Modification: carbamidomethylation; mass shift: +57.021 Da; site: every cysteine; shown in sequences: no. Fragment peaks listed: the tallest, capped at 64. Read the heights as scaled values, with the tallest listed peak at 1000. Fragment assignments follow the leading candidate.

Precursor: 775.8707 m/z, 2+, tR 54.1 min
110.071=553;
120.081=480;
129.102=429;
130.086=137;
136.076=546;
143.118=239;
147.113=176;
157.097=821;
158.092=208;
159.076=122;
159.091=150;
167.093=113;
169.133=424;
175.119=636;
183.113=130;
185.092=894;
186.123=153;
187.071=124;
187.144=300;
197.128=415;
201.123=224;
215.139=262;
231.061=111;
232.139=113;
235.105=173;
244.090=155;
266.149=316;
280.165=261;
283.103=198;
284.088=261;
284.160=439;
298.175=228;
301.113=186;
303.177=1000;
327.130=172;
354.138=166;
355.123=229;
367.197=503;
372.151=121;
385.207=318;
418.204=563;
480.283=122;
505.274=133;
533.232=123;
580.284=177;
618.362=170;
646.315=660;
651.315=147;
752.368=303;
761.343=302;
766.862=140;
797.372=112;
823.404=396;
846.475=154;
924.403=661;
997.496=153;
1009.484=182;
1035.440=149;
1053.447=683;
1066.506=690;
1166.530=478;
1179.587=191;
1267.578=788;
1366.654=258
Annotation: 175.119 [y1 +R]; 232.139 [y2 +G]; 303.177 [y3 +A]; 418.204 [y4 +D]; 533.232 [y5 +D]; 646.315 [y6 +L]; 761.343 [y7 +D]; 924.403 [y8 +Y]; 1053.447 [y9 +E]; 1166.530 [y10 +L]; 1267.578 [y11 +T]; 1366.654 [y12 +V]; 185.092 [b2 +SP]; 284.160 [b3 +V]; 385.207 [b4 +T]; 158.092 [y1-NH3]; 1035.440 [y9-H2O]; 266.149 [b3-H2O]; 367.197 [b4-H2O]; 480.283 [b5-H2O]; 157.097 [a2]; 766.862 [p-H2O 2+]; 159.076 [DA-CO internal]; 169.133 [PV-CO internal]; 183.113 [VT-H2O internal]; 187.071 [DA internal]; 187.144 [TL-CO internal]; 197.128 [PV internal]; 201.123 [VT internal]; 215.139 [TL internal]; 231.061 [DD internal]; 280.165 [PVT-H2O internal]; 298.175 [PVT internal]; 136.076 [imm Y]
Candidate sequences: {"SPVTLEYDLDDAGR": 0.99}
Modified residues: none
Theoretical neutral mass: 1549.7260 Da
Bonds covered: 12 of 13
Protein: L-seryl-tRNA(Sec) selenium transferase (selA, P0A822)
Location: 114-127
Organism: Escherichia coli
Neutral mass: 1549.727 Da
Residues whose order the peaks leave open: S1-P2

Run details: The sample is from Escherichia coli. The digestion used trypsin. Spectra from Q Exactive, fragmentation method HCD.